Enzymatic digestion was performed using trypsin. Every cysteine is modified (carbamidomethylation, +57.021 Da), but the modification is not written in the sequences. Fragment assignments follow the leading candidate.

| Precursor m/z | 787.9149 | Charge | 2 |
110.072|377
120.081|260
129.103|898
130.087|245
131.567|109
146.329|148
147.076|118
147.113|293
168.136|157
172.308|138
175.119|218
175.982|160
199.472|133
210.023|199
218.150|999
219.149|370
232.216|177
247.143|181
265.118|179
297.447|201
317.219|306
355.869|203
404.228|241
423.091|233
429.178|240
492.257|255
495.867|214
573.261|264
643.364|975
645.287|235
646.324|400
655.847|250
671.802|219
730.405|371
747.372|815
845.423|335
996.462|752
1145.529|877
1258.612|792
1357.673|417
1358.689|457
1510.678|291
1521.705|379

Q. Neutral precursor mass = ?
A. 1573.815 Da, found by subtracting 1.00728 from the m/z and multiplying the difference by 2.

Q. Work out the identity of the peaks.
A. y2 at 218.150, b5 at 643.364, y1-H2O at 129.103, b10 at 1145.529, b11 at 1258.612, b12 at 1357.673, b6 at 730.405, b7 at 845.423, y3 at 317.219, y1 at 147.113, b10^2 at 573.261, y1-NH3 at 130.087

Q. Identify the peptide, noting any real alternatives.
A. MREIISDGNELVAK [99%]

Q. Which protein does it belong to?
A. 2-oxoglutarate synthase subunit alpha (BIZ48_02815, A0A0K9MSJ2, Helicobacter pylori), residues 1 to 14 (shared; other genes: 31).